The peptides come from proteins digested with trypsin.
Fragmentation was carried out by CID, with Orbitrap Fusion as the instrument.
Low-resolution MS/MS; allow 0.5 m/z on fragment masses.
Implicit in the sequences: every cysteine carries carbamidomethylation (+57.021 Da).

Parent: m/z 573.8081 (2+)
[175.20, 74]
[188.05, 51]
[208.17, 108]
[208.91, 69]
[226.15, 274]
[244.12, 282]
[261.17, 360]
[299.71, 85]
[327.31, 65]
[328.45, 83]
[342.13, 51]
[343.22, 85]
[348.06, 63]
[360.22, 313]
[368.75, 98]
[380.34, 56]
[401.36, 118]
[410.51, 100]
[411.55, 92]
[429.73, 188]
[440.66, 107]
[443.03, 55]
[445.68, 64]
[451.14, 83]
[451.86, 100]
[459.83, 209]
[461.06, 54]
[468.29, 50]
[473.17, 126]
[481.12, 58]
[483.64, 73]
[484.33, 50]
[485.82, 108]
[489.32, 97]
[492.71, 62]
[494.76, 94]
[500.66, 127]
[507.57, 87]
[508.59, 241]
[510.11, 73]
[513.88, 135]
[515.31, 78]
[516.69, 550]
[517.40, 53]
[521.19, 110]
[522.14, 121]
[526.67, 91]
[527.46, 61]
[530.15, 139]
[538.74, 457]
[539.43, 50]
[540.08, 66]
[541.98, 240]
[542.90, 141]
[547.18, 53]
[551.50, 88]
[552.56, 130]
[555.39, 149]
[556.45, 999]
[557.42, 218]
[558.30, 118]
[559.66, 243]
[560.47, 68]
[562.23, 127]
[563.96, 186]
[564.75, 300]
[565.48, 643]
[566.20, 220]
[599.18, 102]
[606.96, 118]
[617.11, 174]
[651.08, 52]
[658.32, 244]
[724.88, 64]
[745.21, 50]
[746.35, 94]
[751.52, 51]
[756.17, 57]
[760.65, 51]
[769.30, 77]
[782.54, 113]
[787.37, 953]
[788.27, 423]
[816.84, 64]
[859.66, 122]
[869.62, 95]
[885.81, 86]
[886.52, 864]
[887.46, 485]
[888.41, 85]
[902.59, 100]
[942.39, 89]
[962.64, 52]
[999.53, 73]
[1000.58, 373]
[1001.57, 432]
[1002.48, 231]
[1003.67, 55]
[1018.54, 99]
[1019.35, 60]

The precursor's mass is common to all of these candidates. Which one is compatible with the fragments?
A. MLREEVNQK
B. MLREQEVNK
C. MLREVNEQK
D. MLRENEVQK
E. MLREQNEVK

The answer is B. Matched b and y ions: 9 for A, 15 for B, 9 for C, 9 for D and 12 for E.

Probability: 99%
Fragment annotation:
244.12: y2-17
261.17: y2
342.13: y3-18
343.22: y3-17
360.22: y3
401.36: b3
451.86: y7^2
489.32: y4
564.75: p-18^2
658.32: b5
746.35: y6
769.30: b6-18
787.37: b6
788.27: b6 isotope
886.52: b7
887.46: b7 isotope
902.59: y7
1000.58: b8